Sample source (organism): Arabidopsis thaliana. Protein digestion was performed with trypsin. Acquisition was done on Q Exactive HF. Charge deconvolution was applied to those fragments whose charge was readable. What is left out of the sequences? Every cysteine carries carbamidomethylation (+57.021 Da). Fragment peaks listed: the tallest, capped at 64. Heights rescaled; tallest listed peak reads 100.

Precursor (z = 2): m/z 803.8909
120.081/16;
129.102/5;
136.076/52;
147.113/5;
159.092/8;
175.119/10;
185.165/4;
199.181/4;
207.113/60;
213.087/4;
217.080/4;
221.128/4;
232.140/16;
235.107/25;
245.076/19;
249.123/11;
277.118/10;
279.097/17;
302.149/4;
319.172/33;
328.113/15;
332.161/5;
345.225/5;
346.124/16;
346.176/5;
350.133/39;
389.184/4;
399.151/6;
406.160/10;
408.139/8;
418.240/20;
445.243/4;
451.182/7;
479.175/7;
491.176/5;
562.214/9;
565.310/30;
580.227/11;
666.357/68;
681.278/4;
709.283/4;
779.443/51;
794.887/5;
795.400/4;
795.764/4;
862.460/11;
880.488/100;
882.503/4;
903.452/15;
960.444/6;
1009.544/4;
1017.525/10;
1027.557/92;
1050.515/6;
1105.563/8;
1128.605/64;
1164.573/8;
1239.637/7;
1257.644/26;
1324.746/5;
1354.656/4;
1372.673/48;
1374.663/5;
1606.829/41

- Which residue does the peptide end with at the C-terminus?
  The residue is arginine (R).

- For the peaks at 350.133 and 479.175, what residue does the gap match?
  Delta = 129.042; match: glutamate (E) (residue mass 129.043).

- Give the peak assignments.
  175.119 (y1 +R) | 232.140 (y2 +G) | 319.172 (y3 +S) | 418.240 (y4 +V) | 565.310 (y5 +F) | 666.357 (y6 +T) | 779.443 (y7 +L) | 880.488 (y8 +T) | 1027.557 (y9 +F) | 1128.605 (y10 +T) | 1257.644 (y11 +E) | 1372.673 (y12 +N[Deamidated]) | 235.107 (b2 +AY) | 350.133 (b3 +N[Deamidated]) | 479.175 (b4 +E) | 580.227 (b5 +T) | 302.149 (y3-NH3) | 1009.544 (y9-H2O) | 1239.637 (y11-H2O) | 1354.656 (y12-H2O) | 562.214 (b5-H2O) | 709.283 (b6-H2O) | 207.113 (a2) | 451.182 (a4) | 794.887 (precursor-H2O^2) | 217.080 (N[Deamidated]E-CO internal) | 221.128 (TF-CO internal) | 245.076 (N[Deamidated]E internal) | 249.123 (TF internal) | 279.097 (YN[Deamidated] internal) | 328.113 (N[Deamidated]ET-H2O internal) | 346.124 (N[Deamidated]ET internal) | 408.139 (YN[Deamidated]E internal) | 120.081 (F immonium) | 136.076 (Y immonium)

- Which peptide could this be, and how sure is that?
    AYN[Deamidated]ETFTLTFVSGR: almost certain

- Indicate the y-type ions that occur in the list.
  y1, y2, y3, y4, y5, y6, y7, y8, y9, y10, y11 and y12.

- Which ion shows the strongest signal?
  That peak, m/z 880.488, is y8: the last 8 residues (TLTFVSGR), charge 1+.

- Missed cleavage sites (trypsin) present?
  Zero missed sites.